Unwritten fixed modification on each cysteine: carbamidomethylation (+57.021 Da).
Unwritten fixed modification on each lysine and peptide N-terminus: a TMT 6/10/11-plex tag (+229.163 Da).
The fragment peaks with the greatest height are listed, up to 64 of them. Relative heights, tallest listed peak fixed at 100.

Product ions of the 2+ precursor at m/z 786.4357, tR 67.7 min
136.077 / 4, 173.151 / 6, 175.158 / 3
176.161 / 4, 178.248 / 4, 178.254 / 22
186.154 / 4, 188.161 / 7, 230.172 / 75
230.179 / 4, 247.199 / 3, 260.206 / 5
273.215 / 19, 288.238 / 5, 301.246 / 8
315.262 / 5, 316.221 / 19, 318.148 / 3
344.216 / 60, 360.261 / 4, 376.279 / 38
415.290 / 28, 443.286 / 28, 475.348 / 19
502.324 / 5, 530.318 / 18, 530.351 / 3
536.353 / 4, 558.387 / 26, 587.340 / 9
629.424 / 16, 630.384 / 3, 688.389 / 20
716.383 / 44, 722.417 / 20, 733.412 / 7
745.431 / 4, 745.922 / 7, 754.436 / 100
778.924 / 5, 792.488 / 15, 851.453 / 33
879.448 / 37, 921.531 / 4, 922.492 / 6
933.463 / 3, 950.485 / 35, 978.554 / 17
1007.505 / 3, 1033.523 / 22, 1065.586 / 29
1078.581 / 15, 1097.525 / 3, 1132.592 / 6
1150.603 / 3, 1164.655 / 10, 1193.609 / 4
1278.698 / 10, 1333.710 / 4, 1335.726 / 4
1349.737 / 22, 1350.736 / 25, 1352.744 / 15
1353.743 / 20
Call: NVSGEYAM(+15.99)VK (prob. 0.99)
PTMs: oxidation on M8 | Mass error: +8.8 ppm | Cleavages seen: 9 of 9 | Cleavage: one end was not made by the enzyme | Residues whose order the peaks leave open: none
Annotation: 754.436 is precursor-CH4SO++; 230.172 is tag ion; 344.216 is b1; 716.383 is b5; 376.279 is y1; 879.448 is b6; 950.485 is b7; 851.453 is a6; 1065.586 is y8-CH4SO; 443.286 is b2; 415.290 is a2; 558.387 is y3-CH4SO; 1033.523 is b8-CH4SO; 688.389 is a5; 316.221 is a1; 475.348 is y2; 530.318 is b3; 978.554 is y7-CH4SO; 629.424 is y4-CH4SO; 792.488 is y5-CH4SO; 1164.655 is y9-CH4SO; 587.340 is b4; 1132.592 is b9-CH4SO; 922.492 is a7; 502.324 is a3; 921.531 is y6-CH4SO; 136.077 is Imm-Y; 1097.525 is b8; 933.463 is b7-NH3

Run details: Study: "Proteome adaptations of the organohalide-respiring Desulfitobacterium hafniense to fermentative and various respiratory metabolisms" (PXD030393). The origin of the sample is Desulfitobacterium hafniense DCB-2. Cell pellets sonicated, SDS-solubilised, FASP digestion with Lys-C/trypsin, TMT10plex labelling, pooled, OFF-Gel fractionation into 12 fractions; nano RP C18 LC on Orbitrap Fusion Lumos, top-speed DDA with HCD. Proteins were subjected to digestion with trypsin. Setup: Orbitrap Fusion Lumos, HCD.